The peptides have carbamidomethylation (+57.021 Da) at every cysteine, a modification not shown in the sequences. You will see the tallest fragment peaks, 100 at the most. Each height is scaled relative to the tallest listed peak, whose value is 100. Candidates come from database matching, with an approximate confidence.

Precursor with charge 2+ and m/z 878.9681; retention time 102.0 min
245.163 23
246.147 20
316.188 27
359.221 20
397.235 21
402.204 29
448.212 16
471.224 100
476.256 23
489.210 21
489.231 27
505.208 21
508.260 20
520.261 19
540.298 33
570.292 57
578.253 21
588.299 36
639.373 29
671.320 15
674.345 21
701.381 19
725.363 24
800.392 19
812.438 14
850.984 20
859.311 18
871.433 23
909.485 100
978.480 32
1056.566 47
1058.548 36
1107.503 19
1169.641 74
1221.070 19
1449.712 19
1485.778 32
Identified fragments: 812.438 = y6, 909.485 = y7 +P, 1056.566 = y8 +F, 1169.641 = y9 +L, 402.204 = b3 +[Delta:H(2)C(2)]-VFE, 489.231 = b4 +S, 588.299 = b5 +V, 701.381 = b6 +L, 520.261 = y8-17^2+, 471.224 = b4-18, 570.292 = b5-18, 245.163 = a2
Peptide call: [Delta:H(2)C(2)]-VFESVLFPIFDYVR
Assignment confidence: 0.40
Precursor neutral mass: 1755.922 Da

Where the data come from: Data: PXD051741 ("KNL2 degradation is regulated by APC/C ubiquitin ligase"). The biological material was derived from Arabidopsis thaliana. Experimental condition: extract: IgG bead affinity purification, in-gel tryptic digest. Peptides were generated by digestion with trypsin. The mass spectrometer was maXis.